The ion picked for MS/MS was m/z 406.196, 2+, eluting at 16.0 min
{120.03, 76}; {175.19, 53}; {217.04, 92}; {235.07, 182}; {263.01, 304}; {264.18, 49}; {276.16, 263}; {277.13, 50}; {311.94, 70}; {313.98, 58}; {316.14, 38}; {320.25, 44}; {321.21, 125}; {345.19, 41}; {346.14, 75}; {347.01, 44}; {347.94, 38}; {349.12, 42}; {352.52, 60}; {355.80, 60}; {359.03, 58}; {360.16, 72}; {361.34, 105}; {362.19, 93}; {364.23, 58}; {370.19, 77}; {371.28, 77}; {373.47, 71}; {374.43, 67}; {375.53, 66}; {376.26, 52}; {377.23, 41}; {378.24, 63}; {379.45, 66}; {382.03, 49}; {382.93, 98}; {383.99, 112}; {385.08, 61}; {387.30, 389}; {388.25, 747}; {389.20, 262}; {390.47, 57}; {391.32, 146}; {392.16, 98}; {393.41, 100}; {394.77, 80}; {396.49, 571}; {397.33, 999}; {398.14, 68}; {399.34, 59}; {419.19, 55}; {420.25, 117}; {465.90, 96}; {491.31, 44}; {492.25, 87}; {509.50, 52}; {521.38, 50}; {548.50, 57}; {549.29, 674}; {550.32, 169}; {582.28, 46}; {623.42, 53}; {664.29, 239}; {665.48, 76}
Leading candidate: FDEVSSK - 0.98
Modifications: none; Formula: C35H54N8O14; Calculated mass: 810.3759 Da; Share of listed intensity explained: 38%; Bonds covered: 4 of 6; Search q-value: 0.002; Neutral mass: 810.377 Da
Fragment matches: 217.04 -> y2-NH3 | 235.07 -> a2 | 263.01 -> b2 | 321.21 -> y3 | 364.23 -> a3 | 392.16 -> b3 | 397.33 -> precursor-H2O 2+ | 420.25 -> y4 | 491.31 -> b4 | 549.29 -> y5 | 550.32 -> y5 13C | 664.29 -> y6 | 665.48 -> y6 13C

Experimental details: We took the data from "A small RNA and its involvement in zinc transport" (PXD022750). Organism: Haloferax volcanii. Sample conditions: strain: H66; genotype: wild type; material: cells; extract: cytosolic fraction; medium: Hv-Ca medium with uracil; time: exponential phase (OD650 0.6-0.74). Protein cleavage by trypsin. Instrument = LTQ Orbitrap Velos; fragmentation = CID. MS2 resolution: low (0.5 m/z tolerance).